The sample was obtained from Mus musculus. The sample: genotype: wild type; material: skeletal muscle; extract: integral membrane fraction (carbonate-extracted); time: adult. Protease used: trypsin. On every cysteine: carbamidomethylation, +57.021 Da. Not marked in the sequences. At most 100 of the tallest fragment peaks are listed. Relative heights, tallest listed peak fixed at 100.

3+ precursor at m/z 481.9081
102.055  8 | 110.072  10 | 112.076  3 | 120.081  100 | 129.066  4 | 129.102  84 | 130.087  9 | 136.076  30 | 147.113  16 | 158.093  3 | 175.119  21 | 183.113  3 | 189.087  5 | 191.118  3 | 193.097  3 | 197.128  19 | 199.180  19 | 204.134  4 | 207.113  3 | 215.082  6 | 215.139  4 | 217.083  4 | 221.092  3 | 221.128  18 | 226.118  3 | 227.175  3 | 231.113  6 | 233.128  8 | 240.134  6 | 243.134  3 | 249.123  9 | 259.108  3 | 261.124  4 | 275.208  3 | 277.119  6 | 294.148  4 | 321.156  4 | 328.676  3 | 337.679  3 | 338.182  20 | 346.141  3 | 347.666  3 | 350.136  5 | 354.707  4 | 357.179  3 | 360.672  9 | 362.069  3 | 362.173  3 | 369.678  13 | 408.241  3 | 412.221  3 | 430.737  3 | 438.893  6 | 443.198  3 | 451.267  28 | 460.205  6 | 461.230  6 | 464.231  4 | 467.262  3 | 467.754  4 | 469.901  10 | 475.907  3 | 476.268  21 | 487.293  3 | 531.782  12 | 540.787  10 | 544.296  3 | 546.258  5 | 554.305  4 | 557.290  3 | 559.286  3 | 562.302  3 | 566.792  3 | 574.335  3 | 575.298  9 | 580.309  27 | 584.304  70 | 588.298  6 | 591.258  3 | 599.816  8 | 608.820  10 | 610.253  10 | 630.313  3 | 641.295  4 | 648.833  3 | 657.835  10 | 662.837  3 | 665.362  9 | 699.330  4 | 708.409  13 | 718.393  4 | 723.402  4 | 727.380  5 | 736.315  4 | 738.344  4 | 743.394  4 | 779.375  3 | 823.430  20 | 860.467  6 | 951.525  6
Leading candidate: [+27.9949]-TFSEKDKEIYR
Posterior probability: 80%
Alternatives: T[+27.9949]FSEKDKEIYR, probability 10%
Species: Mus musculus
Labelled peaks for the first candidate: 175.12 y1 | 338.18 y2 | 451.27 y3 | 580.31 y4 | 708.41 y5 | 354.71 y5(2+) | 823.43 y6 | 412.22 y6(2+) | 951.53 y7 | 476.27 y7(2+) | 540.79 y8(2+) | 584.30 y9(2+) | 657.84 y10(2+) | 438.89 y10(3+) | 277.12 b2 | 736.32 b6 | 158.09 y1-17 | 321.16 y2-17 | 562.30 y4-18 | 467.26 y7-18(2+) | 467.75 y7-17(2+) | 531.78 y8-18(2+) | 575.30 y9-18(2+) | 648.83 y10-18(2+) | 259.11 b2-18 | 346.14 b3-18 | 102.06 a1 | 249.12 a2 | 475.91 prec-18(3+) | 189.09 internal SE-28 | 215.14 internal EI-28 | 217.08 internal SE | 243.13 internal EI | 460.21 internal SEKD | 120.08 imm. F | 136.08 imm. Y